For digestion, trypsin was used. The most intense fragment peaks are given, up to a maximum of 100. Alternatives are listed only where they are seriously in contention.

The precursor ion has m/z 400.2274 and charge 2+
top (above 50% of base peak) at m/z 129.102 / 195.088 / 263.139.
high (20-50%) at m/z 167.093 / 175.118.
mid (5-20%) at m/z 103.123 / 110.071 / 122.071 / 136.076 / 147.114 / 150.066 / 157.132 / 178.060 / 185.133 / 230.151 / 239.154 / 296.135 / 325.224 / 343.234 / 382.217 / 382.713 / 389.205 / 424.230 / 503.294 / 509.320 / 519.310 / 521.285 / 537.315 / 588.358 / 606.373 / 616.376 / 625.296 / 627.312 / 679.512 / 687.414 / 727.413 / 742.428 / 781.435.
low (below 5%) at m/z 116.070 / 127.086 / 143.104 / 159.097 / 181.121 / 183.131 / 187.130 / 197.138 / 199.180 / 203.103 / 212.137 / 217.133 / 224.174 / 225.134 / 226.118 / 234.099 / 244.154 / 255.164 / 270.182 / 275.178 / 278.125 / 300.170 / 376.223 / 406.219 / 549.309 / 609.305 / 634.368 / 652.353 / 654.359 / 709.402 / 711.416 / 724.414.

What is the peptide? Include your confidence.
GHTKIPF, probability 0.98

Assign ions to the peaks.
110.071	imm. H
167.093	a2
195.088	b2
263.139	y2
278.125	b3-H2O
296.135	b3
325.224	internal TKI-H2O
343.234	internal TKI
376.223	y3
406.219	b4-H2O
424.230	b4
509.320	a5
519.310	b5-H2O
537.315	b5
606.373	a6
634.368	b6
724.414	y6-H2O
742.428	y6